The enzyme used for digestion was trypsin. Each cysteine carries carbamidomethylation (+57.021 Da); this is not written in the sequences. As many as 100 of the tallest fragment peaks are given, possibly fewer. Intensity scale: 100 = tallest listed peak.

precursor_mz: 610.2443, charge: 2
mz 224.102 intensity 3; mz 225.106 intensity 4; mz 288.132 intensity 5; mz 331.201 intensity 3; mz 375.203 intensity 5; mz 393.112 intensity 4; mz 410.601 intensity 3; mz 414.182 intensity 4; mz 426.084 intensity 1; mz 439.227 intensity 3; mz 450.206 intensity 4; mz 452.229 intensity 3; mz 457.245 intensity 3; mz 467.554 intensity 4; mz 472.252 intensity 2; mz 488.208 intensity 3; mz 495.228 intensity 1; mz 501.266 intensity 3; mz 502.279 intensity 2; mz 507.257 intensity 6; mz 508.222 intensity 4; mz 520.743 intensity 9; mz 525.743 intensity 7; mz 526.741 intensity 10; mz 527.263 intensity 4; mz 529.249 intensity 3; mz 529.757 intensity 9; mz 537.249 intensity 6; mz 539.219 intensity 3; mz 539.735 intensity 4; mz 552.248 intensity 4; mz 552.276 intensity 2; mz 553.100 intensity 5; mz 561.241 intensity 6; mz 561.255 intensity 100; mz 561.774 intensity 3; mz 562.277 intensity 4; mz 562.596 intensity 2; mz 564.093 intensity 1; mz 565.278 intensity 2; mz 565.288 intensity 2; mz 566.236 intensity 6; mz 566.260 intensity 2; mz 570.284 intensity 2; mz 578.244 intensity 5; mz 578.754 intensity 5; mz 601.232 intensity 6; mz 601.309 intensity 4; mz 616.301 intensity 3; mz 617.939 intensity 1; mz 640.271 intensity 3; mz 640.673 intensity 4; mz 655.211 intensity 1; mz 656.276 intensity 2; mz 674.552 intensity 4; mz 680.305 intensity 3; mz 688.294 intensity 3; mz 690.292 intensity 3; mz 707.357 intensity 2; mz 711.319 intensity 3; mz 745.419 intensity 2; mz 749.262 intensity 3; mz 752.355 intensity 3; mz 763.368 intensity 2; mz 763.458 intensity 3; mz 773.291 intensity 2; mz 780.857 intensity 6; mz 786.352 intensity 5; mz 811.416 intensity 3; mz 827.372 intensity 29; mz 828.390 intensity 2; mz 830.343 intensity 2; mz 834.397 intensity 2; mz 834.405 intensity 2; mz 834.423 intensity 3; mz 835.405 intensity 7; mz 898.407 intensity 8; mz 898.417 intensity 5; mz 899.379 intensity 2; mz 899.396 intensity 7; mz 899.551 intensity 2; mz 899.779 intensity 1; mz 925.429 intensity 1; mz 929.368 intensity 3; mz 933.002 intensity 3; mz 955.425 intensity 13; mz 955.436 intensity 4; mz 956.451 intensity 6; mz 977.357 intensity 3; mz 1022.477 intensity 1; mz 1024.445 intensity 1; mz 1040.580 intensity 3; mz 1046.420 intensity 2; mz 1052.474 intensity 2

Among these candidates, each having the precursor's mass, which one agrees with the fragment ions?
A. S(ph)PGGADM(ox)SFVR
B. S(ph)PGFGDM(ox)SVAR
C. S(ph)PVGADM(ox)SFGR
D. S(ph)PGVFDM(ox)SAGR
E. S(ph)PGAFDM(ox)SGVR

Candidate E: S(ph)PGAFDM(ox)SGVR. The counts of b and y ions that match are 4 for A, 4 for B, 3 for C, 5 for D and 10 for E.

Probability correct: 99%
Identified fragments:
  224.102 b3-H3PO4
  393.112 b4
  414.182 y7(2+)
  488.208 int(PGAFD)
  526.741 y10(2+)
  561.255 p-H3PO4(2+)
  565.278 y5
  578.244 p-CH4SO(2+)
  601.232 p-H2O(2+)
  616.301 y6-CH4SO
  655.211 b6
  680.305 y6
  763.368 y7-CH4SO
  827.372 y7
  834.405 y8-CH4SO
  898.407 y8
  955.425 y9
  1052.474 y10